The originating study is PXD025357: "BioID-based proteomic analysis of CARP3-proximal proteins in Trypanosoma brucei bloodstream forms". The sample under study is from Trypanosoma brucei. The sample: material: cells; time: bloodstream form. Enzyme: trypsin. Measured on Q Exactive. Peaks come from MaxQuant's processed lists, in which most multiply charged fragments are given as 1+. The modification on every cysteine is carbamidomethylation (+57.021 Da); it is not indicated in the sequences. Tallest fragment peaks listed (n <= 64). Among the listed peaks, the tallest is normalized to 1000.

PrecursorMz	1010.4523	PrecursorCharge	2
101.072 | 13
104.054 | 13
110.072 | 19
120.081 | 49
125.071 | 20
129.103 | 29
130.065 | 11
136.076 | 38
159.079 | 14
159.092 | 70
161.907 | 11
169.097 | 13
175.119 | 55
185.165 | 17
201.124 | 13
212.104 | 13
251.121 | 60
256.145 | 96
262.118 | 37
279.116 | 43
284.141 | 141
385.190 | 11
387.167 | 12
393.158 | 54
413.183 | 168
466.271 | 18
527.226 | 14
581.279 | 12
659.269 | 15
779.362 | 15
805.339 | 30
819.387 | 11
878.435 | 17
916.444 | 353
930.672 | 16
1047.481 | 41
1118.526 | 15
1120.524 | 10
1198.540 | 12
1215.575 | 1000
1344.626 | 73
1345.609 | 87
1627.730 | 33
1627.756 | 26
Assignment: MFNPWEPAMPWSGQWR
Confidence: 99%
Other contenders: none close
Formula: C95H126N24O22S2
Explained intensity: 86%
Bond coverage: 9 of 15
Order not shown by the fragments: M1-F2, P4-W5, W11-W15
Marked peaks:
101.072 | 13 <imm. Q>
104.054 | 13 <imm. M>
110.072 | 19 <?>
120.081 | 49 <imm. F>
125.071 | 20 <?>
129.103 | 29 <?>
130.065 | 11 <?>
136.076 | 38 <?>
159.079 | 14 <?>
159.092 | 70 <imm. W>
161.907 | 11 <?>
169.097 | 13 <int. PA>
175.119 | 55 <y1>
185.165 | 17 <?>
201.124 | 13 <?>
212.104 | 13 <int. NP>
251.121 | 60 <a2>
256.145 | 96 <int. PW-CO>
262.118 | 37 <int. FN>
279.116 | 43 <b2>
284.141 | 141 <int. PW>
385.190 | 11 <?>
387.167 | 12 <?>
393.158 | 54 <b3>
413.183 | 168 <int. PWE>
466.271 | 18 <?>
527.226 | 14 <int. NPWE>
581.279 | 12 <?>
659.269 | 15 <b5-NH3>
779.362 | 15 <?>
805.339 | 30 <b6>
819.387 | 11 <y6>
878.435 | 17 <?>
916.444 | 353 <y7>
930.672 | 16 <?>
1047.481 | 41 <y8>
1118.526 | 15 <y9>
1120.524 | 10 <?>
1198.540 | 12 <y10-NH3>
1215.575 | 1000 <y10>
1344.626 | 73 <y11>
1345.609 | 87 <?>
1627.730 | 33 <?>
1627.756 | 26 <y13>